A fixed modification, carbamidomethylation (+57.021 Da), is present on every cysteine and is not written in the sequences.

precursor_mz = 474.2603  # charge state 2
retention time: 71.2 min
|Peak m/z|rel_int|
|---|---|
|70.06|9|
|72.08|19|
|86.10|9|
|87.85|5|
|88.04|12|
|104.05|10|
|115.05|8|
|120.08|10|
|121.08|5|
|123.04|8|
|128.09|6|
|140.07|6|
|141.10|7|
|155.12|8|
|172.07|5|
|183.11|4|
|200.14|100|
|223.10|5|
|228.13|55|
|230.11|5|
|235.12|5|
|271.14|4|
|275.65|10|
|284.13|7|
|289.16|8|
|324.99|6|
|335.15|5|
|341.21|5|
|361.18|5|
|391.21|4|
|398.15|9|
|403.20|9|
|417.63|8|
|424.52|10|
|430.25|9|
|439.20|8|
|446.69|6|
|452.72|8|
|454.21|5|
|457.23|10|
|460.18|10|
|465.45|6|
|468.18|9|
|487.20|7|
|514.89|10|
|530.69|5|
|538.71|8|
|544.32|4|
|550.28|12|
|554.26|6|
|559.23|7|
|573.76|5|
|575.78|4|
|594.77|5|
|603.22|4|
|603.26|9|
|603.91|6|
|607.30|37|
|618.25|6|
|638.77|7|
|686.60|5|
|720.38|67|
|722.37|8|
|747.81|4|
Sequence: no reliable match

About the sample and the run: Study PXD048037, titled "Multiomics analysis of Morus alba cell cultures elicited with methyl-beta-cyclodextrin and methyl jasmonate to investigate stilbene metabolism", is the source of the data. The sample was prepared from Morus alba. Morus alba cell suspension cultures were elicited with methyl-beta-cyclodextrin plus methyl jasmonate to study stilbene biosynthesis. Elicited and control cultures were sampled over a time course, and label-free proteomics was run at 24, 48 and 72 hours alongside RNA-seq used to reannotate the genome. Digest: trypsin. Instrument: 6550 iFunnel Q-TOF LC/MS; fragmentation: CID.